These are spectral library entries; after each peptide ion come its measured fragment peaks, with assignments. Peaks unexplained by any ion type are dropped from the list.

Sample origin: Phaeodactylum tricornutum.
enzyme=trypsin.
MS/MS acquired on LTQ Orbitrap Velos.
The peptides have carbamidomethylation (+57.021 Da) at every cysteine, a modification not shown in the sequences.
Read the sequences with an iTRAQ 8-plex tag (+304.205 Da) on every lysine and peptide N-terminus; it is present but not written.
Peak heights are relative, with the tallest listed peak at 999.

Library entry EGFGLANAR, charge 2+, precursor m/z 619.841
• 175.119; 999 = y1
• 805.429; 629 = y8
• 434.252; 402 = b1
• 305.209; 367 = intact tag
• 695.363; 358 = b4
• 158.091; 297 = y1-NH3
• 601.343; 234 = y6
• 112.087; 156 = imm. R-NH3
• 431.235; 154 = y4
How sure: 0.99

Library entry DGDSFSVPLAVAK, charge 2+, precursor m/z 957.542
• 913.420; 999 = b6
• 592.284; 851 = b3
• 895.406; 837 = b6-H2O
• 420.237; 816 = b1
• 1012.484; 726 = b7
• 451.315; 623 = y1
• 282.181; 544 = internal-PLA
• 994.473; 478 = b7-H2O
• 522.352; 471 = y2
• 902.593; 426 = y6
• 826.385; 415 = b5
• 679.315; 324 = b4
• 984.489; 289 = a7
• 798.391; 273 = a5
• 211.144; 235 = internal-PL
• 885.421; 219 = a6
• 305.210; 207 = intact tag
• 183.149; 201 = internal-PL-CO
• 381.250; 189 = internal-VPLA
• 621.419; 145 = y3
• 692.458; 120 = y4
• 477.257; 115 = b2
• 1293.665; 114 = b10
• 1222.622; 110 = b9
How sure: 0.99